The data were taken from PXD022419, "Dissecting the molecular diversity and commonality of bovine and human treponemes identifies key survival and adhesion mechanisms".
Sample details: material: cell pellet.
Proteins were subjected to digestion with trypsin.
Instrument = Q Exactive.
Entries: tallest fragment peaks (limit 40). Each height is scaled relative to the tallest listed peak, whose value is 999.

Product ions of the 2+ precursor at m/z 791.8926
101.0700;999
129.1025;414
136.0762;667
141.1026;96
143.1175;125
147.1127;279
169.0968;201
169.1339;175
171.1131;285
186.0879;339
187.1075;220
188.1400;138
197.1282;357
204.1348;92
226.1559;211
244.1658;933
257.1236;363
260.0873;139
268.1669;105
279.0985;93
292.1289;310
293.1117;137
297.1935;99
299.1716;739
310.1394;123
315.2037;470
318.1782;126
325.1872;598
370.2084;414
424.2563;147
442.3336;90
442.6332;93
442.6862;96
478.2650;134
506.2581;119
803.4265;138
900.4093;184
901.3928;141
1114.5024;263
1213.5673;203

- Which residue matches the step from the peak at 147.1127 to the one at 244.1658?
  That is a gap of 97.0531, so it matches proline (P) (residue mass 97.0528).

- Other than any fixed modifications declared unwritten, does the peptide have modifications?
  None.

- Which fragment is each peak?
  * 147.1127 = y1
* 244.1658 = y2
* 315.2037 = y3
* 478.2650 = y4
* 900.4093 = y8
* 1114.5024 = y10
* 1213.5673 = y11
* 171.1131 = b2
* 299.1716 = b3
* 370.2084 = b4
* 129.1025 = y1-H2O
* 226.1559 = y2-H2O
* 297.1935 = y3-H2O
* 143.1175 = a2
* 141.1026 = internal AP-CO
* 169.0968 = internal AP
* 186.0879 = internal GQ
* 187.1075 = internal VS
* 257.1236 = internal GQA
* 260.0873 = internal SGD
* 279.0985 = internal DY
* 101.0700 = immonium Q
* 136.0762 = immonium Y

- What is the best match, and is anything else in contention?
  - LGQAVDVSGDYYAPK: 0.99

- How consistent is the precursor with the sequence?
  The mass error is +2.0 ppm, as the calculated m/z is 791.8910.

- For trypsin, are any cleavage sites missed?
  No missed sites.